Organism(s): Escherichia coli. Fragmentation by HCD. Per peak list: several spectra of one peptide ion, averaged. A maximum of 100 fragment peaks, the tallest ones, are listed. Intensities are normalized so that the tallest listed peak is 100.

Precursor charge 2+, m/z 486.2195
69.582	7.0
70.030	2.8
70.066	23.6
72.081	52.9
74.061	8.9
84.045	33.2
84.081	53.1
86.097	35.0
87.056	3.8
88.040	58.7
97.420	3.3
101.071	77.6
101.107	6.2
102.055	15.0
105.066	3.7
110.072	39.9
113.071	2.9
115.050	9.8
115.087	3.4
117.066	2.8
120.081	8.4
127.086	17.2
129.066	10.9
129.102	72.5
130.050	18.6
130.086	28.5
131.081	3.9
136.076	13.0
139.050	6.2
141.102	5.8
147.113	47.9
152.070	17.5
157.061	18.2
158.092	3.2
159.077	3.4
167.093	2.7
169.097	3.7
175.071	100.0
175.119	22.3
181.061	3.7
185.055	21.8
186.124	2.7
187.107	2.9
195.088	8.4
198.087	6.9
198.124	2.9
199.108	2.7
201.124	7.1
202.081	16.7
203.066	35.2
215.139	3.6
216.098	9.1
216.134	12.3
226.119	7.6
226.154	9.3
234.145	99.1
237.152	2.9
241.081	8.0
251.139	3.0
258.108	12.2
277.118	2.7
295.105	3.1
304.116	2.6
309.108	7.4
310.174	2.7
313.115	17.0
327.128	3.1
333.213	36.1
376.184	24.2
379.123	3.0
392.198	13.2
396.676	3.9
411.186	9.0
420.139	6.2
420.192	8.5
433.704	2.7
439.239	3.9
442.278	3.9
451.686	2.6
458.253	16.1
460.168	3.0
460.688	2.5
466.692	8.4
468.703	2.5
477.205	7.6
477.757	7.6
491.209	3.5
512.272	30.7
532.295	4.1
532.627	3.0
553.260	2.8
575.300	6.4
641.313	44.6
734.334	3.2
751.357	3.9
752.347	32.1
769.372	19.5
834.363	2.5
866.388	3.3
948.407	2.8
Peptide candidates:
  DSQEY[+15.9949]VSK	confident, 99%
Modifications: oxidation on Y5
Calculated monoisotopic mass: 970.4244 Da
Backbone bonds with an ion: 6 of 7
Source protein: Fructose-bisphosphate aldolase class 2 (fbaA, P0AB71)
Residues: 244-251
Species: Escherichia coli
Stretches of unproven order: D1-S2
Explained peaks:
mz,ion
72.08,imm V
84.05,imm E-H2O
84.08,imm K-NH3
88.04,a_1
101.07,imm Q
101.11,imm K
102.06,imm E
129.10,y_1-H2O
130.09,y_1-NH3
136.08,imm Y
147.11,y_1
169.10,int. VS-H2O
175.07,a_2
185.06,b_2-H2O
187.11,int. VS
198.09,int. SQ-H2O
203.07,b_2
216.10,int. SQ
216.13,y_2-H2O
234.15,y_2
258.11,int. QE
309.11,int. EY[+15.9949]
313.12,b_3-H2O
333.21,y_3
376.18,y_6-H2O++
420.19,y_7-NH3++
460.17,b_4
512.27,y_4
641.31,y_5
751.36,y_6-H2O
752.35,y_6-NH3
769.37,y_6